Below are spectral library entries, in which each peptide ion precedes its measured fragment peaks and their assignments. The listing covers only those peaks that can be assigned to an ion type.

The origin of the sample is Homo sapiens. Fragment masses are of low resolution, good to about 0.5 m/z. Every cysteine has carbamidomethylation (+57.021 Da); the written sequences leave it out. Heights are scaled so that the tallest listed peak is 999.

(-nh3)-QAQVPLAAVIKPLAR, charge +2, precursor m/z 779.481
311.13=512 b3, 382.26=117 a4, 410.34=174 b4, 456.40=328 y4, 457.39=101 y4 iso1,
575.32=999 y11^2, 584.64=228 y5, 620.56=271 b6, 691.62=207 b7, 697.57=197 y6,
770.58=110 parent-H2O^2, 796.74=202 y7, 867.93=296 y8, 868.83=168 y8 iso1, 938.77=172 y9,
1148.88=529 y11
Est. probability: 0.99